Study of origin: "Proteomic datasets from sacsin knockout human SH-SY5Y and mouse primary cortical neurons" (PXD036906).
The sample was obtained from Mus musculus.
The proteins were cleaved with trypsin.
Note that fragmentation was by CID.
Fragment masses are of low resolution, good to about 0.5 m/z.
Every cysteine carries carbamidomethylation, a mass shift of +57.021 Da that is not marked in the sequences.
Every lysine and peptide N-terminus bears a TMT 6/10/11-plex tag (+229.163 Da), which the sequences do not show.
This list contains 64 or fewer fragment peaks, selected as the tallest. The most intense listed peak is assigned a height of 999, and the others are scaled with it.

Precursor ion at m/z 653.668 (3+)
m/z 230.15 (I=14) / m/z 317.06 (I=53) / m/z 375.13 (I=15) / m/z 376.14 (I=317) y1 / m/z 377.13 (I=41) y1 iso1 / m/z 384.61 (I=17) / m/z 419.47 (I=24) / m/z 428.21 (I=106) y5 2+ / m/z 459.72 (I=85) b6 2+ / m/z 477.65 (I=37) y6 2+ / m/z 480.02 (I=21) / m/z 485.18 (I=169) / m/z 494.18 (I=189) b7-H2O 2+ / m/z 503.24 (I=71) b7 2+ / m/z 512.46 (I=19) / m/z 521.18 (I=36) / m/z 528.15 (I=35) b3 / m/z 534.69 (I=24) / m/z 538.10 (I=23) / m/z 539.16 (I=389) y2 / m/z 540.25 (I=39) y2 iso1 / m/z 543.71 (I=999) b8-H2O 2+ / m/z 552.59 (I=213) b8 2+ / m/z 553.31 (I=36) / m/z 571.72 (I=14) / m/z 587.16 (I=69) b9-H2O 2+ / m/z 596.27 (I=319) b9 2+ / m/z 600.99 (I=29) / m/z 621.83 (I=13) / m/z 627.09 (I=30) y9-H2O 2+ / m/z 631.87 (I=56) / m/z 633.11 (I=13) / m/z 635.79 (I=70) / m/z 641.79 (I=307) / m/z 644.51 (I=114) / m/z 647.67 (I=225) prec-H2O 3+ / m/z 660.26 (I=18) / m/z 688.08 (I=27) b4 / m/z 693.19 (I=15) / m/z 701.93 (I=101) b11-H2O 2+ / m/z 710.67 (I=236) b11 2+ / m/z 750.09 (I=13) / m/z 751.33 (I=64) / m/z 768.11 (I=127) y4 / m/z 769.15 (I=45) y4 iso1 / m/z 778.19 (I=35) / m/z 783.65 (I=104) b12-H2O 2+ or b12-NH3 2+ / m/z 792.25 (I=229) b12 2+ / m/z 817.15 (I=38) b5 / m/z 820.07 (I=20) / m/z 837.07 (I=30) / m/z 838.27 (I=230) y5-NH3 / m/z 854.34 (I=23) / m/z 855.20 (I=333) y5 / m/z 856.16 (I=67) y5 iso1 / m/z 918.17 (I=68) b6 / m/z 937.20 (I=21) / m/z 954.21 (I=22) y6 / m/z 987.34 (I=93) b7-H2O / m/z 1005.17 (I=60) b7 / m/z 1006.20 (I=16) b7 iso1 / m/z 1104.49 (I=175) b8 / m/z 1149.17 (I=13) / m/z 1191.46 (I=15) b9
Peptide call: GQLCETSVSNDYK (0.99)
Mods: only the fixed ones
Calculated mass: 1957.9821 Da
Explained intensity: 80%
Bond coverage: 9 of 12
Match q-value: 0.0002
Protein match: Protein arginine N-methyltransferase 8 (Prmt8, Q6PAK3)
Residues: 380-392
Precursor neutral mass: 1957.982 Da